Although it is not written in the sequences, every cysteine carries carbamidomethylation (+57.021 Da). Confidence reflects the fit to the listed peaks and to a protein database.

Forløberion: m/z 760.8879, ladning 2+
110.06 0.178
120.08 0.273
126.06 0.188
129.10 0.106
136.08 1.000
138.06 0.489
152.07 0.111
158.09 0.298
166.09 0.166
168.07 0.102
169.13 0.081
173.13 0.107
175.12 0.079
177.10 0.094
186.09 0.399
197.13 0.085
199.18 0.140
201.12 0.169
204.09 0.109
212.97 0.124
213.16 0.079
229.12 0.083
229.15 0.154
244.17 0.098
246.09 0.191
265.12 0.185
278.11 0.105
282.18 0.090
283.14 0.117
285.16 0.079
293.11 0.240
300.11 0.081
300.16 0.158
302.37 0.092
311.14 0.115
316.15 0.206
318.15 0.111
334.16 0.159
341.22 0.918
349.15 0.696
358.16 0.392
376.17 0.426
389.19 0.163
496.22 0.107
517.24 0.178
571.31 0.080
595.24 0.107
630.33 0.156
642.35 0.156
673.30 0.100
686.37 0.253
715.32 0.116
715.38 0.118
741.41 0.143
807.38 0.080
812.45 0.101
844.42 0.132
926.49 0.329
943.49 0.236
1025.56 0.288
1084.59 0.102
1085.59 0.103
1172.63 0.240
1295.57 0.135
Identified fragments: [(120.08, "Imm-F"), (129.10, "y1-18"), (136.08, "Imm-Y"), (158.09, "a2"), (186.09, "b2"), (244.17, "y2"), (283.14, "internal-YF-28"), (285.16, "internal-VNA"), (311.14, "internal-YF"), (341.22, "y3"), (349.15, "b3"), (496.22, "b4"), (571.31, "y5"), (642.35, "y6"), (741.41, "y7"), (812.45, "y8"), (926.49, "y9"), (1025.56, "y10"), (1172.63, "y11")]
Hits:
1. NAYFVNAVATEPPK	90%
Modifications: none; Mass error: -3.8 ppm; Bond coverage: 10 of 13; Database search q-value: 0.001; Residues whose order the peaks leave open: N1-A2, T10-E11, P13-K14

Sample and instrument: The sample under study is from Legionella pneumophila. Proteins were subjected to digestion with trypsin. Fragmentation by HCD; spectra measured on Q Exactive.